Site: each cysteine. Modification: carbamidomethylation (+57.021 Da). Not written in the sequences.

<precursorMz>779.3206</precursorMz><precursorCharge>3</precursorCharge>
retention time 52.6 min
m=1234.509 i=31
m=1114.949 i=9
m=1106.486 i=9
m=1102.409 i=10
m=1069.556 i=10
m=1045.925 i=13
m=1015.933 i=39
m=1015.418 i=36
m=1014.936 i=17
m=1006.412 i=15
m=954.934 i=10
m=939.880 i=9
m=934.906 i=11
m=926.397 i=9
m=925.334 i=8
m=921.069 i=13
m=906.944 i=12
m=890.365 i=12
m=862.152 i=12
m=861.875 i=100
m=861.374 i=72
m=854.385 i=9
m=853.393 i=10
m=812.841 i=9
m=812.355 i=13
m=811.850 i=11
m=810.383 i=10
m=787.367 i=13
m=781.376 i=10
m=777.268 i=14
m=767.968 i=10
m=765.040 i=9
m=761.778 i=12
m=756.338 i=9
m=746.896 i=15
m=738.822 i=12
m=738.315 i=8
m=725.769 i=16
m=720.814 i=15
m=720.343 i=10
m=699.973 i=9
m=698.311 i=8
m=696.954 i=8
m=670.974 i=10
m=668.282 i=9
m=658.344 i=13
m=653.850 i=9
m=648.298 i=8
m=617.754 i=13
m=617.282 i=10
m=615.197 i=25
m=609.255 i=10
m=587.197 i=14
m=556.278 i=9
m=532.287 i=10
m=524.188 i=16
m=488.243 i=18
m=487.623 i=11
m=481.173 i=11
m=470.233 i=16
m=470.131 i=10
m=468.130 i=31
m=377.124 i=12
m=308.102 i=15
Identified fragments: 861.875: y16 2+ isotope | 861.374: y16 2+ | 468.130: b3 | 1234.509: y11 | 615.197: b4 | 488.243: internal PFGSV | 308.102: b2 | 617.754: y11 2+ | 934.906: y17 2+ | 812.841: y15 2+ | 738.315: y7-H2O
Peptide candidates:
- FCCFPFGSVPDEHGTDVHPM - 90%
PTMs: only the fixed ones | Share of listed intensity explained: 34% | Neutral mass: 2334.940 Da | Cleavage: one end was not made by the enzyme

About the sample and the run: Sample details: organism: Macaca fascicularis; material: sperm. Digest: trypsin. Acquired on timsTOF Pro.